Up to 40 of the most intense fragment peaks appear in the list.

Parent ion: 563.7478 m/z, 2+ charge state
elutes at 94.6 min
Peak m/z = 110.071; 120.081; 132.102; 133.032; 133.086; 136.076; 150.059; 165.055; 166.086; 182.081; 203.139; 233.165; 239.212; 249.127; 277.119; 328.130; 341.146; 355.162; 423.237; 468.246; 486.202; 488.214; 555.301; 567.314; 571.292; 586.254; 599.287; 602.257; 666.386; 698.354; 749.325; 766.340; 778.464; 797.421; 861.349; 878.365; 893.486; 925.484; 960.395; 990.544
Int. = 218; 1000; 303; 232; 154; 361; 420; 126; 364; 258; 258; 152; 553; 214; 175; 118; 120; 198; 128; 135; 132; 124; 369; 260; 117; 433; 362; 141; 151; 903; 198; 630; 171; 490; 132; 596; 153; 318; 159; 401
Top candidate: FPDQNFEVM (near certain, 99%)
PTMs: none
Formula: C51H71N11O16S
Error: +0.8 ppm
Cleavages seen: 5 of 8
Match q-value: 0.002
From protein: Bromodomain adjacent to zinc finger domain protein 2A (BAZ2A, Q9UIF9)
Protein positions: 171-179
Taxon: Homo sapiens
Order not shown by the fragments: F1-Q4
Annotated peaks: 150.059 = y1, 249.127 = y2, 488.214 = b4, 602.257 = b5, 749.325 = b6, 878.365 = b7, 861.349 = b7-17, 341.146 = int(PDQ), 120.081 = immonium F
Another precursor seems to contribute: MPEQIVVQAL (2+), giving 132.102 = y1, 203.139 = y2, 486.202 = b4, 599.287 = b5, 698.354 = b6, 797.421 = b7, 925.484 = b8

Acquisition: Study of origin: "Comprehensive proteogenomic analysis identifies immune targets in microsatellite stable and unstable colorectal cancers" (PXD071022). The sample under study is from Homo sapiens. The sample: material: primary tumor tissue (rectum); clinical group: rectum adenocarcinoma; extract: HLA class I peptides (W6/32 immunoprecipitation). Sample preparation did not include digestion with a protease. Run on Orbitrap Ascend.